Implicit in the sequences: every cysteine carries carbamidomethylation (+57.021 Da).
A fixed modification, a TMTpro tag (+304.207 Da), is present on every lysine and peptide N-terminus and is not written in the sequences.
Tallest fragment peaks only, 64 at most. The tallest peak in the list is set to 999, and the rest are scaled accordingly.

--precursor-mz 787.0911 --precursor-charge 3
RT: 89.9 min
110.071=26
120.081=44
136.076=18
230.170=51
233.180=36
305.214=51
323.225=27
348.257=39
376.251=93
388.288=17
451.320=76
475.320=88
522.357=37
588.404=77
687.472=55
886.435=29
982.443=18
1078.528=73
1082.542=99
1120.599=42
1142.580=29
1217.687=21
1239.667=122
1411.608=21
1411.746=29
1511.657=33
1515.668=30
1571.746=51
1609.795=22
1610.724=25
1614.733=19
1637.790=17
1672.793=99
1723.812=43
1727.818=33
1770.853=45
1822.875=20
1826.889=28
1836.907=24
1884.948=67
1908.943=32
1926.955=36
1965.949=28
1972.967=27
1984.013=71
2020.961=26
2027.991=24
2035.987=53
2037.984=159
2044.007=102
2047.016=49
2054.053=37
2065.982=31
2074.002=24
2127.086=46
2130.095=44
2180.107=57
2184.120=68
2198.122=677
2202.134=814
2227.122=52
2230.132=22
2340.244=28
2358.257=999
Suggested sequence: AVLVTGCDSGFGFSLAK and a sodium ion in place of a proton (+21.982 Da), position not fixed by the fragments (prob. 0.90)
From protein: D-beta-hydroxybutyrate dehydrogenase, mitochondrial (Bdh1, P29147) | Residues: 57-73
Assignments:
110.071=26 unassigned
120.081=44 immonium F
136.076=18 unassigned
230.170=51 unassigned
233.180=36 unassigned
305.214=51 tag ion
323.225=27 unassigned
348.257=39 a1
376.251=93 b1
388.288=17 unassigned
451.320=76 y1
475.320=88 b2
522.357=37 y2
588.404=77 b3
687.472=55 b4
886.435=29 y14 2+
982.443=18 unassigned
1078.528=73 unassigned
1082.542=99 unassigned
1120.599=42 unassigned
1142.580=29 b8
1217.687=21 y9
1239.667=122 unassigned
1411.608=21 unassigned
1411.746=29 unassigned
1511.657=33 unassigned
1515.668=30 unassigned
1571.746=51 y12
1609.795=22 a13
1610.724=25 unassigned
1614.733=19 unassigned
1637.790=17 b13
1672.793=99 y13
1723.812=43 unassigned
1727.818=33 unassigned
1770.853=45 unassigned
1822.875=20 unassigned
1826.889=28 unassigned
1836.907=24 unassigned
1884.948=67 y15
1908.943=32 b16
1926.955=36 unassigned
1965.949=28 unassigned
1972.967=27 unassigned
1984.013=71 y16
2020.961=26 unassigned
2027.991=24 unassigned
2035.987=53 unassigned
2037.984=159 unassigned
2044.007=102 unassigned
2047.016=49 unassigned
2054.053=37 unassigned
2065.982=31 unassigned
2074.002=24 unassigned
2127.086=46 unassigned
2130.095=44 unassigned
2180.107=57 unassigned
2184.120=68 unassigned
2198.122=677 unassigned
2202.134=814 unassigned
2227.122=52 unassigned
2230.132=22 unassigned
2340.244=28 unassigned
2358.257=999 unassigned

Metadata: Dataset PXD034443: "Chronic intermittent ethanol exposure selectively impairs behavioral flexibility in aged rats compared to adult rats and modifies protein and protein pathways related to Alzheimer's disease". The sample is from Rattus norvegicus. Recorded for this sample: material: hippocampus; time: aged (70 weeks old at start); tmt mix: ethanol gavage and water gavage rats; fraction: 16. enzyme=trypsin. Which instrument? Q Exactive HF.